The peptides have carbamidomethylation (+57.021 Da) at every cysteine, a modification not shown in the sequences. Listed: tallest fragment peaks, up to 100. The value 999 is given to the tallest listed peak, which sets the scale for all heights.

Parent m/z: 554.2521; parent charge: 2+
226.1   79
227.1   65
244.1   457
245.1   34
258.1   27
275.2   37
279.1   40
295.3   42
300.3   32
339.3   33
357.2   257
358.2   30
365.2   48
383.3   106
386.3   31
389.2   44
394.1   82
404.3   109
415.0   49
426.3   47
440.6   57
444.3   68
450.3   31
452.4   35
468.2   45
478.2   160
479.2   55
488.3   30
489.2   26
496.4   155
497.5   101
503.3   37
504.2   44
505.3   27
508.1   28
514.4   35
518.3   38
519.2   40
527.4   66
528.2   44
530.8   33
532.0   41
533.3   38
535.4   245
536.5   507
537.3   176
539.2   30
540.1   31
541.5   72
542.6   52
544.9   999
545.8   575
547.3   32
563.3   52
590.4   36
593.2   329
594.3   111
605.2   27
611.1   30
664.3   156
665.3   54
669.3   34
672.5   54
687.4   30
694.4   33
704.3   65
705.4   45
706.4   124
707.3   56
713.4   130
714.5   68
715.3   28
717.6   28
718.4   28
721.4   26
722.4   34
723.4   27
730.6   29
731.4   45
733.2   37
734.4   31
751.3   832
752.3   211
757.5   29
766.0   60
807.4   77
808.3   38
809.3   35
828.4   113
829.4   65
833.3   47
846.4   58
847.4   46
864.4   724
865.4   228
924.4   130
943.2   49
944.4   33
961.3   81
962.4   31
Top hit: DQLSEMEQK
Estimated confidence: 99%
Mods: none
Chemical formula: C44H74N12O19S
Matched intensity: 47%
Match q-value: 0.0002
Observed mass: 1106.490 Da
Order not shown by the fragments: D1-Q2
Fragment matches:
226.1	b2-H2O
244.1	b2
258.1	y2-NH3
275.2	y2
357.2	b3
358.2	b3 M+1
404.3	y3
444.3	b4
535.4	y4
544.9	prec-H2O(2+)
664.3	y5
665.3	y5 M+1
704.3	b6
751.3	y6
752.3	y6 M+1
833.3	b7
846.4	y7-H2O
864.4	y7
865.4	y7 M+1
961.3	b8
962.4	b8 M+1

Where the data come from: The sample is from Magallana gigas. Recorded for this sample: material: gill mitochondria; extract: phosphoprotein-enriched mitochondrial proteins. Peptides were generated by digestion with trypsin. Which fragmentation method? CID. Low-resolution MS/MS; allow 0.5 m/z on fragment masses.